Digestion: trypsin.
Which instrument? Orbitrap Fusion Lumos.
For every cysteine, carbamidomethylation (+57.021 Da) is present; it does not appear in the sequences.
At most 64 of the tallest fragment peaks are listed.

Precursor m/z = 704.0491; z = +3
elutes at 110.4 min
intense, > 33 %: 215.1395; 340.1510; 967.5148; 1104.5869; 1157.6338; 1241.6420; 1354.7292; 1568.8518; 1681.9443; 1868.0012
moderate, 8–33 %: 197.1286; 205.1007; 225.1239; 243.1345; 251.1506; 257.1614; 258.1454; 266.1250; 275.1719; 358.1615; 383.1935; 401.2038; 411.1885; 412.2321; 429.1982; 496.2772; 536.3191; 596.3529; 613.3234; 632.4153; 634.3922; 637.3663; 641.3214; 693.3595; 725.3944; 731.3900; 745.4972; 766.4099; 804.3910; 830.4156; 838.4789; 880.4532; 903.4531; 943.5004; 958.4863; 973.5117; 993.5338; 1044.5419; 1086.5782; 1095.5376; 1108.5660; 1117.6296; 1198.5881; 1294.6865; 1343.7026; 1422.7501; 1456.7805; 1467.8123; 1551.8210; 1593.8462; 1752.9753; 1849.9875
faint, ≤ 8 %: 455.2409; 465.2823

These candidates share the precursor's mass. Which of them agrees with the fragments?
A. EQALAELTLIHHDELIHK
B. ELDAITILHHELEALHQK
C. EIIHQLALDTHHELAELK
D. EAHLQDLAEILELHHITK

B, that is, ELDAITILHHELEALHQK. Tally of matched b and y ions: 0 for A, 17 for B, 2 for C and 0 for D.

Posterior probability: 99%
Matched peaks:
  1568.8518 y13
  1104.5869 y9
  1241.6420 y10
  215.1395 a2
  1868.0012 y16
  340.1510 b3-H2O
  1354.7292 y11
  967.5148 y8
  1681.9443 y14
  1752.9753 y15
  225.1239 b2-H2O
  412.2321 y3
  1467.8123 y12
  838.4789 y7
  411.1885 b4-H2O
  258.1454 y2-NH3
  1551.8210 y13-NH3
  596.3529 y5
  725.3944 y6
  358.1615 b3
  1086.5782 y9-H2O
  275.1719 y2
  401.2038 a4
  1849.9875 y16-H2O
  257.1614 y2-H2O
  973.5117 b17-H2O^2+
  266.1250 HQ internal
  243.1345 b2
  251.1506 LH internal
  429.1982 b4
  465.2823 TILH internal